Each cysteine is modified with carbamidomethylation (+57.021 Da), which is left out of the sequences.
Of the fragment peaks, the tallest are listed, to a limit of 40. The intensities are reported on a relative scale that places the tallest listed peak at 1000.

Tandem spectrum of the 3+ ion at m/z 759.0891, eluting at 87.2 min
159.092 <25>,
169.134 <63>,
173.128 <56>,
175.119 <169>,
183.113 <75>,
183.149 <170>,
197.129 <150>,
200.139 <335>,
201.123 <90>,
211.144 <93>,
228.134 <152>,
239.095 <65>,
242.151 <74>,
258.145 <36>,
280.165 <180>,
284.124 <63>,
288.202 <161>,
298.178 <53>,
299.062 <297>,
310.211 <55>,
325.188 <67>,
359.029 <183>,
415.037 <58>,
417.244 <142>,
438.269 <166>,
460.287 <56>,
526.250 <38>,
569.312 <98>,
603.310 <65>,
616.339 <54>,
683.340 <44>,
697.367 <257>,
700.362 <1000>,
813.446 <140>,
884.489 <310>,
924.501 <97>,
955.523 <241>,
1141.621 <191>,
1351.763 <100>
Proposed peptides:
  NLPVIQMQPISVAAIPADELR, probability 99%
PTMs: none
Formula: C101H171N27O30S
Calculated monoisotopic mass: 2274.2406 Da
Error: +2.1 ppm
Bond coverage: 12 of 20
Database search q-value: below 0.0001
Residues whose order the peaks leave open: N1-L2, V4-Q8, P9-I10, S11-V12, A17-D18
Annotated peaks: 169.134: internal-PV-CO, 173.128: internal-IS-CO, 175.119: y1, 183.113: internal-IS-H2O, 183.149: internal-LP-CO, 197.129: internal-PV, 200.139: a2, 201.123: internal-IS, 211.144: internal-LP, 228.134: b2, 242.151: internal-IQ, 258.145: internal-SVA, 280.165: internal-PIS-H2O, 284.124: internal-PAD, 288.202: y2, 298.178: internal-PIS, 310.211: internal-LPV, 325.188: b3, 417.244: y3, 438.269: internal-PVIQ, 526.250: internal-PADEL, 569.312: internal-PVIQM, 603.310: y5, 683.340: y6-NH3, 697.367: internal-PVIQMQ, 700.362: y6, 813.446: y7, 884.489: y8, 924.501: b8, 955.523: y9, 1141.621: y11, 1351.763: y13

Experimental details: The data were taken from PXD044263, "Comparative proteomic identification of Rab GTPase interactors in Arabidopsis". The biological source of the sample is Arabidopsis thaliana. Experimental condition: strain: Col-0; material: roots; treatment: naphthyl acetic acid; dose: 5 µM; time: 3 days after treatment (17 days growth); medium: 0.3x Murashige and Skoog, 1% sucrose, liquid; extract: anti-GFP co-immunoprecipitation of crosslinked microsomes. Proteins were subjected to digestion with trypsin. These spectra were measured on Q Exactive.